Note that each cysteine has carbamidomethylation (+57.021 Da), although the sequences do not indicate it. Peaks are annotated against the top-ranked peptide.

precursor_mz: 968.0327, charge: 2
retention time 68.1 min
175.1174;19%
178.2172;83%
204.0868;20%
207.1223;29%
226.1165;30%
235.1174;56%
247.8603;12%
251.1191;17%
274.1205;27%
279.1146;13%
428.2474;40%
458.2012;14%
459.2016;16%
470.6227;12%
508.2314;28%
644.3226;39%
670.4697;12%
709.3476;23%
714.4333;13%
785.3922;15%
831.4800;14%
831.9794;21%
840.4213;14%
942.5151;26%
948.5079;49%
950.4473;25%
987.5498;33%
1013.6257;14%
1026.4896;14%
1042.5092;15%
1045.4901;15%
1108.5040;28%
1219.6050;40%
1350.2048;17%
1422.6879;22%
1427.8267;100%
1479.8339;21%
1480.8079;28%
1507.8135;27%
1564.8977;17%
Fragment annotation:
1427.8267,y14
948.5079,y10
428.2474,y4
987.5498,b8
508.2314,b4
1507.8135,b14
274.1205,b2
831.9794,y16^2 isotope
1564.8977,y15
831.4800,y16^2
714.4333,PHPLLR internal
Putative peptide: LCPHPLLRPPPSAAPQAI, probability 85%; or something else, probability 15%
Elemental formula: C88H143N25O22S
Calculated monoisotopic mass: 1934.0560 Da
Matched intensity: 35%
Bonds covered: 5 of 17
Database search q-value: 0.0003
Source protein: Protein OS-9 (OS9, Q13438)
Species: Homo sapiens
Residues whose order the peaks leave open: L1-C2, P5-R8, P9-A14, P15-I18

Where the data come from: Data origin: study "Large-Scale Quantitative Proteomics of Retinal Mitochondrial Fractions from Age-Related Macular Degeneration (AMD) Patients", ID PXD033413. The sample was sourced from Homo sapiens. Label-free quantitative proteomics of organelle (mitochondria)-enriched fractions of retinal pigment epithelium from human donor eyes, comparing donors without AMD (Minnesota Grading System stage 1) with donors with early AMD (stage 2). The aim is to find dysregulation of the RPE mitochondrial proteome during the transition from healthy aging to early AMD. Conditions of this sample: material: retinal pigment epithelium, organelle-enriched fraction; clinical group: early AMD (Minnesota Grading System stage 2). Protease: trypsin. Data acquired on Orbitrap Fusion Lumos.